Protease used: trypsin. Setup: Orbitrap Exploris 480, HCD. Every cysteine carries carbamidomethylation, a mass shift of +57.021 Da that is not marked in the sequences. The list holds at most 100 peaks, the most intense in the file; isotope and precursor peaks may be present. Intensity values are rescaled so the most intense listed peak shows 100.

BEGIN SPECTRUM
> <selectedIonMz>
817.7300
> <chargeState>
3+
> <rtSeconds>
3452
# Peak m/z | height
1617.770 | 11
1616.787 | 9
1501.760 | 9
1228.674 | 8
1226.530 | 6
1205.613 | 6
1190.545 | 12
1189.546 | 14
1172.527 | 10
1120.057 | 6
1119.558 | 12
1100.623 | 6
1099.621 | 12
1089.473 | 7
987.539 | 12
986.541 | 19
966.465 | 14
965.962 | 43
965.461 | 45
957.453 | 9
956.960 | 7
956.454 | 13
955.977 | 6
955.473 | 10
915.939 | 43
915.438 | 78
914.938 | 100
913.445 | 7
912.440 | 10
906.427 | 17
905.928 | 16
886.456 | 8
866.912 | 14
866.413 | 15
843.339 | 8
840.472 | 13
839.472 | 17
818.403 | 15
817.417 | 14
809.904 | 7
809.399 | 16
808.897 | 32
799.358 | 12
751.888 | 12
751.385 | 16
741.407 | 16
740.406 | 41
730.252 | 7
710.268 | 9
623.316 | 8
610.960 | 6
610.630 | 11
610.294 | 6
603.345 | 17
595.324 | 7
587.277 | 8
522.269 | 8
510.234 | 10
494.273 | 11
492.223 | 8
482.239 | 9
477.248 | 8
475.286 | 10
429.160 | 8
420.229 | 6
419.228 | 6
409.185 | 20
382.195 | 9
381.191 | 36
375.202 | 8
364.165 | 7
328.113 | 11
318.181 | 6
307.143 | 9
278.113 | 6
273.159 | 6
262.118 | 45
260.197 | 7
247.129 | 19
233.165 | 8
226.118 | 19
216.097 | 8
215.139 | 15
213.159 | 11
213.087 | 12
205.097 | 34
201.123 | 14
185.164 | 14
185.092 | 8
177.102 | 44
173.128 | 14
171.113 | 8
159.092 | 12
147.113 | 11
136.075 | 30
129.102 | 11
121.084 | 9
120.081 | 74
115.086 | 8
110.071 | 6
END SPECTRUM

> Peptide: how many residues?
Its length is 22 residues.

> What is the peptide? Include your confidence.
1. GFGFITPDDGSEELFVHQSQIK (prob. 99%)

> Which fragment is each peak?
110.071 Imm-H | 120.081 Imm-F | 121.084 Imm-F iso1 | 129.102 y1-H2O | 147.113 y1 | 177.102 a2 | 185.092 internal-PD-CO | 205.097 b2 | 213.087 internal-PD | 215.139 internal-IT | 216.097 internal-QS | 260.197 y2 | 262.118 b3 | 318.181 internal-GFI | 328.113 internal-PDD | 381.191 a4 | 382.195 a4 iso1 | 409.185 b4 | 419.228 internal-GFIT | 429.160 internal-TPDD | 475.286 y4 | 494.273 a5 | 522.269 b5 | 595.324 a6 | 603.345 y5 | 623.316 b6 | 740.406 y6 | 741.407 y6 iso1 | 751.385 y13(2+) | 751.888 y13(2+) iso1 | 808.897 y14(2+) | 809.399 y14(2+) iso1 | 809.904 y14(2+) iso2 | 839.472 y7 | 840.472 y7 iso1 | 866.413 y15(2+) | 866.912 y15(2+) iso1 | 905.928 y16-H2O(2+) | 906.427 y16-H2O(2+) iso1 | 914.938 y16(2+) | 915.438 y16(2+) iso1 | 915.939 y16(2+) iso2 | 956.454 y17-H2O(2+) | 956.960 y17-H2O(2+) iso1 | 957.453 y17-H2O(2+) iso2 | 965.461 y17(2+) | 965.962 y17(2+) iso1 | 966.465 y17(2+) iso2 | 986.541 y8 | 987.539 y8 iso1 | 1099.621 y9 | 1100.623 y9 iso1 | 1228.674 y10 | 1501.760 y13 | 1616.787 y14

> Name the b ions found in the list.
b2, b3, b4, b5 and b6.

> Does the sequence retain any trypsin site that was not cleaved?
No site was missed.